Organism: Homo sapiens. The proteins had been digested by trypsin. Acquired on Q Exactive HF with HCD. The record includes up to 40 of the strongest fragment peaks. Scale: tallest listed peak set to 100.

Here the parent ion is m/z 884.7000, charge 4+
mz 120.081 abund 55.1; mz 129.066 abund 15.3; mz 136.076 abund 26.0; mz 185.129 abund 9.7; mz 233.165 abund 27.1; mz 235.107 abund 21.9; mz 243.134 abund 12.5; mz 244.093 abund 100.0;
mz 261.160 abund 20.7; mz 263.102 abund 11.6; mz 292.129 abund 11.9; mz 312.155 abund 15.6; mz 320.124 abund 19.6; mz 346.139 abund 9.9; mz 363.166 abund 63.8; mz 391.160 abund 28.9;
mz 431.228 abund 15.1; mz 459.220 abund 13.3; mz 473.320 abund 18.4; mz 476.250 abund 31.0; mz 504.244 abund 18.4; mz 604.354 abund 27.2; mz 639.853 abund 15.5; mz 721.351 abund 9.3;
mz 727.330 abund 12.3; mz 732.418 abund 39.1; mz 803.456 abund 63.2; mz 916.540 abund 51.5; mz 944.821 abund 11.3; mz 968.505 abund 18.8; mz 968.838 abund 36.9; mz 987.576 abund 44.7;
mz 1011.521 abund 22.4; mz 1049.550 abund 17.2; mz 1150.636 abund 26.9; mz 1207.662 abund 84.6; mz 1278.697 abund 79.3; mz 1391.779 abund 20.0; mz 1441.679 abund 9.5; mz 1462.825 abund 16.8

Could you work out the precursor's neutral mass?
3534.771 Da, i.e. (m/z − 1.00728) × 4.

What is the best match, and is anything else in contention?
AGDFLEANYMNLQRSYTVAIAGYALAQMGRLK
P(correct): 99%

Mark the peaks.
  120.081 immonium F
  129.066 b2
  136.076 immonium Y
  185.129 AI internal
  233.165 FL-CO internal
  235.107 YA internal
  243.134 LE internal
  244.093 b3
  261.160 FL internal
  263.102 DF internal
  292.129 AGY internal
  320.124 GDF internal
  363.166 a4
  391.160 b4
  473.320 y4
  476.250 a5
  504.244 b5
  604.354 y5
  639.853 y12++
  732.418 y6
  803.456 y7
  916.540 y8
  944.821 y25+++
  968.505 y26+++
  968.838 y26+++ iso1
  987.576 y9
  1011.521 y27+++
  1150.636 y10
  1207.662 y11
  1278.697 y12
  1391.779 y13
  1462.825 y14

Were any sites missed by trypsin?
2 skipped, after R14 and R30.

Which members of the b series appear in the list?
b2, b3, b4 and b5.

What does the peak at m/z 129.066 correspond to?
That's b2 at m/z 129.066, in other words the first 2 residues (AG), charge 1+.